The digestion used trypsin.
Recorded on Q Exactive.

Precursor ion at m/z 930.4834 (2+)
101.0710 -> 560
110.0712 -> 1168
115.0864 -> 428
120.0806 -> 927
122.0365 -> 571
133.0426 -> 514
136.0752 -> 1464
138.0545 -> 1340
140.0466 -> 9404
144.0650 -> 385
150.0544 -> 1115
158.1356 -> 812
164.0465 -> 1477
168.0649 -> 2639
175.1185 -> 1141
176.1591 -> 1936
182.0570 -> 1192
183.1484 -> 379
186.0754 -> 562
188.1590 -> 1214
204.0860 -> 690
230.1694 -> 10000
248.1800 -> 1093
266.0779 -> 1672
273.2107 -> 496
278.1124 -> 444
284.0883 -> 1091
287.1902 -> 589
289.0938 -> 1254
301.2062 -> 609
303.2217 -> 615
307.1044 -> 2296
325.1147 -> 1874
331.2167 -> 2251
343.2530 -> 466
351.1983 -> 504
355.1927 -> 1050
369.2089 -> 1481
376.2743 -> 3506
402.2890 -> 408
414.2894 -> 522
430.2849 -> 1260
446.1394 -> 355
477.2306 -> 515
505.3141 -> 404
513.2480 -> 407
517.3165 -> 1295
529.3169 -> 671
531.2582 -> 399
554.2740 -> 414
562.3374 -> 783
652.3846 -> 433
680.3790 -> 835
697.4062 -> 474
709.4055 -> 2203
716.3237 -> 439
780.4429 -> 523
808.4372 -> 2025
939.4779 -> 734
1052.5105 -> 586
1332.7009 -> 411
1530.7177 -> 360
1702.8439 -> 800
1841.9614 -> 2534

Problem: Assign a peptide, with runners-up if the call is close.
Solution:
* (tmt)-TVSYQMPDFGEK(tmt): secure, 99%

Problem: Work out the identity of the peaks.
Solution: 101.0710 (imm(Q)); 120.0806 (imm(F)); 136.0752 (imm(Y)); 230.1694 (intact tag); 303.2217 (a1); 331.2167 (b1); 376.2743 (y1); 402.2890 (a2); 430.2849 (b2); 505.3141 (y2); 517.3165 (b3); 562.3374 (y3); 652.3846 (a4); 680.3790 (b4); 709.4055 (y4); 780.4429 (a5); 808.4372 (b5); 939.4779 (b6)

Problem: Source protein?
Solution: tRNA (adenine(58)-N(1))-methyltransferase catalytic subunit TRMT61A (NEMVEDRAFT_v1g82127, A7RHG9), residues 239 to 250.

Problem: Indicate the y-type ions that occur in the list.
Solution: y1, y2, y3 and y4.